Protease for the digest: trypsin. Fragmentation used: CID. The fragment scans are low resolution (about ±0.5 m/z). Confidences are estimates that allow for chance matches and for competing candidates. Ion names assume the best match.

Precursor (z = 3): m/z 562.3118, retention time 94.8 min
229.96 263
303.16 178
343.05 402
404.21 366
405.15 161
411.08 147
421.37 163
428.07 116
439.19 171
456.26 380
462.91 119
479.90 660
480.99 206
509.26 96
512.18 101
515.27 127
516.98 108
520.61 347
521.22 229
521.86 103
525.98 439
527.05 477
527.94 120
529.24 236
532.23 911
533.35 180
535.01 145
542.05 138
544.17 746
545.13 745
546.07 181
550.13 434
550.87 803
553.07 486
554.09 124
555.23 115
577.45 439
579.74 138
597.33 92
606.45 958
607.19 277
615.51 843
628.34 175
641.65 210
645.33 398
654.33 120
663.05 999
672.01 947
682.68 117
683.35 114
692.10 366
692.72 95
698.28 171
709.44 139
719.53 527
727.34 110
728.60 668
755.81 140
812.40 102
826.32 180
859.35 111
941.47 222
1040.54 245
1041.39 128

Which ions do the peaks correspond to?
- y2, 303.16
- y3, 404.21
- y4, 532.23
- y5, 645.33
- y7, 859.35
- y8^2, 479.90
- y9^2, 529.24
- y10^2, 579.74
- y11^2, 615.51
- y12^2, 672.01
- y13^2, 728.60
- b2, 229.96
- b3, 343.05
- b4, 456.26
- b7, 727.34
- b9, 941.47
- b10, 1040.54
- b10^2, 520.61
- b11^2, 577.45
- b12^2, 641.65
- b13^2, 692.10
- b14^2, 755.81
- y7-H2O^2, 421.37
- b4-NH3, 439.19
- b5-H2O, 509.26
- b6 or y5-NH3, 628.34
- y4+i, 533.35
- b10+i, 1041.39

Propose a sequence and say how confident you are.
DNLIATVVDVLQTQR [99%]

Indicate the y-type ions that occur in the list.
y2, y3, y4, y5, y7, y8, y9, y10, y11, y12 and y13.

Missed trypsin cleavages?
No missed sites.

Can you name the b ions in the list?
b2, b3, b4, b7, b9, b10, b11, b12, b13 and b14.

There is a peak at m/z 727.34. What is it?
The ion b7 accounts for m/z 727.34: the first 7 residues (DNLIATV), charge 1+.